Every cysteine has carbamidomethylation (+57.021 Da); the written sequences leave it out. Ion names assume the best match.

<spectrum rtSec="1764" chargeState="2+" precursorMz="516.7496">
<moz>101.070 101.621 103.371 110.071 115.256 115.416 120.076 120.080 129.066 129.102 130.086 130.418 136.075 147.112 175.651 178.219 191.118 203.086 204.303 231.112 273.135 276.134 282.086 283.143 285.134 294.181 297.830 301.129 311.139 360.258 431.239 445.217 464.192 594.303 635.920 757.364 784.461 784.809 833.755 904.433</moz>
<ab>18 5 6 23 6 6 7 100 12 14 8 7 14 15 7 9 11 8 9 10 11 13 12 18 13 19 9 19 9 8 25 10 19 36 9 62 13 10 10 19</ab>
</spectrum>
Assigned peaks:
147.112  y_1 +K
294.181  y_2 +F
431.239  y_3 +H
594.303  y_4 +Y
757.364  y_5 +Y
904.433  y_6 +F
129.066  b_2 +GA
276.134  b_3 +F
129.102  y_1-H2O
130.086  y_1-NH3
101.070  a_2
273.135  internal YH-CO
283.143  internal FY-CO
285.134  internal HF
301.129  internal YH
311.139  internal FY
464.192  internal YYH
110.071  imm(H)
120.080  imm(F)
136.075  imm(Y)
Ranking:
  GAFYYHFK - 0.99
Modified residues: none
Molecular formula: C53H65N11O11
Calculated monoisotopic mass: 1031.4865 Da
Mass error: -1.8 ppm
Explained intensity: 73%
Bond coverage: 6 of 7
Protein: Transcriptional regulator (Fjoh_2547, A5FGV1)
Residues: 41-48
Measured neutral mass: 1031.485 Da

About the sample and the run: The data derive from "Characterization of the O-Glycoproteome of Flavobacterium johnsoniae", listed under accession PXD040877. In terms of species, the sample is from Flavobacterium johnsoniae UW101. The sample: strain: UW101; extract: SDS-PAGE gel bands, trypsin digest. enzyme=trypsin. Instrument used: Orbitrap Fusion Lumos.